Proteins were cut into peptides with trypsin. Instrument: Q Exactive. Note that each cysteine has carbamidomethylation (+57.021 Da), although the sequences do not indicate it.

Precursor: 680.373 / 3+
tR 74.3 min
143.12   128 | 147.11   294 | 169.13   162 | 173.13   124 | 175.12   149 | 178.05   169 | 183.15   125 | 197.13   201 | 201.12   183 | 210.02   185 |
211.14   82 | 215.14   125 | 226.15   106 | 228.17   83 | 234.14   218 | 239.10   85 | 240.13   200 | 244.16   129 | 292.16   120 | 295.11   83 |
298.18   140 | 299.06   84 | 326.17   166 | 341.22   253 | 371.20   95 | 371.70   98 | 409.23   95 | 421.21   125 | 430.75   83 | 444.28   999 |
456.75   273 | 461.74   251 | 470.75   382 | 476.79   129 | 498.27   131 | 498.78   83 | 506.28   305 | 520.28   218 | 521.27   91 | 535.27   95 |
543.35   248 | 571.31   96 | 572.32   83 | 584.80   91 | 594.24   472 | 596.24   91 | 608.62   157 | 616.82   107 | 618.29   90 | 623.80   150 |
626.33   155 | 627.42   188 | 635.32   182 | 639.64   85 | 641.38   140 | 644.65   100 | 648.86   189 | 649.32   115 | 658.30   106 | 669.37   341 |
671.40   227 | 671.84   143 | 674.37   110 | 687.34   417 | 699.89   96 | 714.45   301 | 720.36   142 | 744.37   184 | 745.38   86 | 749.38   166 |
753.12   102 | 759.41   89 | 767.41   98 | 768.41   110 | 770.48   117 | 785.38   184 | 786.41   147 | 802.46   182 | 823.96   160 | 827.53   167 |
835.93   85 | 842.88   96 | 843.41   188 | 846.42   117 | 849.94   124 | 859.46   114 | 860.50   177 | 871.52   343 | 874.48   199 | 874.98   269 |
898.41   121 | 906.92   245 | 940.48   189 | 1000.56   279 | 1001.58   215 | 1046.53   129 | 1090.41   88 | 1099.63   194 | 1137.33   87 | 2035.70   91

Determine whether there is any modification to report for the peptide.
Yes, the peptide carries deamidation on N6.

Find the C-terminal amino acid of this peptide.
Lysine (K)

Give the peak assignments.
147.11 -> y1; 234.14 -> y2; 444.28 -> y4; 543.35 -> y5; 770.48 -> y7; 871.52 -> y8; 1000.56 -> y9; 1099.63 -> y10; 687.34 -> b6; 744.37 -> b7; 421.21 -> b8 2+; 940.48 -> b9; 470.75 -> b9 2+; 520.28 -> b10 2+; 584.80 -> b11 2+; 635.32 -> b12 2+; 461.74 -> b9-H2O 2+; 674.37 -> parent-H2O 3+; 298.18 -> int PLS

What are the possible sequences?
ASRKEN(deam)GPVVETVQVPLSK (0.98)